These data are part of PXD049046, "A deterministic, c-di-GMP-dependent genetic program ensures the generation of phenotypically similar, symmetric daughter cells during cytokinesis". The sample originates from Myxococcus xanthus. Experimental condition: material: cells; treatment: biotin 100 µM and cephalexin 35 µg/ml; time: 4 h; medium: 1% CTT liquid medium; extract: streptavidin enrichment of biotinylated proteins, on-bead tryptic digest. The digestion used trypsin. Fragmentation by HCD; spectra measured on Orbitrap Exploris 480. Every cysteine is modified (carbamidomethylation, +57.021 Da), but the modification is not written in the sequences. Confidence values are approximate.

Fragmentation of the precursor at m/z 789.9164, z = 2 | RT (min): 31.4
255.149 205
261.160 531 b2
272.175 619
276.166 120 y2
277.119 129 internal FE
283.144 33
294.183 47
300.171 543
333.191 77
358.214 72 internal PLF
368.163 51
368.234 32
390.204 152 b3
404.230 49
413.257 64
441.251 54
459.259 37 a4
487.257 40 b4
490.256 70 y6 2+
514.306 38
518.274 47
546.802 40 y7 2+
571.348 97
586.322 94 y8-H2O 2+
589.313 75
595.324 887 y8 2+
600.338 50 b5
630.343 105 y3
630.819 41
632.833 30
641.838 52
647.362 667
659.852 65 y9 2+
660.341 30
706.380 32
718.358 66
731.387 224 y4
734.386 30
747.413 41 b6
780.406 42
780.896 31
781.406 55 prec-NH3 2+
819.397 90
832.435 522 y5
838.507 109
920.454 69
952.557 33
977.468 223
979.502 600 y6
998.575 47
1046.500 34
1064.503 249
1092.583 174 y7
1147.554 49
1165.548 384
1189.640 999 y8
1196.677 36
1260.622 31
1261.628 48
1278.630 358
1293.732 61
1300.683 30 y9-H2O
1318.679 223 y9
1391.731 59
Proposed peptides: {"IFEPLFTTK(bio)TR": "90%"}
Monoisotopic mass: 1577.8276 Da | Intensity explained: 52% | Bond coverage: 8 of 10 | Precursor neutral mass: 1577.818 Da | Order taken from the database: I1-F2, T10-R11